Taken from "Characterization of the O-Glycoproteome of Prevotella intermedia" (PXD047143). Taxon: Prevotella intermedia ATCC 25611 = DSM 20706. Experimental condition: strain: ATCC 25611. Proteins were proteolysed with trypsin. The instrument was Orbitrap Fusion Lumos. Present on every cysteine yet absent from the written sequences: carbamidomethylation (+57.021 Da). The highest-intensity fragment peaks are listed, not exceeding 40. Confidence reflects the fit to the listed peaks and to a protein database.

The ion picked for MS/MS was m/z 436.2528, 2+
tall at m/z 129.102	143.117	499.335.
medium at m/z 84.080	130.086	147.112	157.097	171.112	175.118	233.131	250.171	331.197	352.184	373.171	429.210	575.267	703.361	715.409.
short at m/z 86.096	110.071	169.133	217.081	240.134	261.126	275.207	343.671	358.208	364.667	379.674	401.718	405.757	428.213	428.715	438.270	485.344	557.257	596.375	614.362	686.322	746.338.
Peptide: GVTDPVKR, probability 0.99
PTMs: none
Molecular formula: C37H66N12O12
Precursor error: -1.5 ppm
Cleavages seen: 4 of 7
From protein: DNA primase (dnaG, A0AAD1BIS9)
Location: 384-391
Annotation: {"129.10": "a2+", "499.34": "y4+", "84.08": "immonium K-NH3", "715.41": "y6+", "157.10": "b2+", "250.17": "y4++", "373.17": "b4+", "175.12": "y1+", "614.36": "y5+", "358.21": "y6++", "240.13": "b3-H2O+", "217.08": "internal-TD"}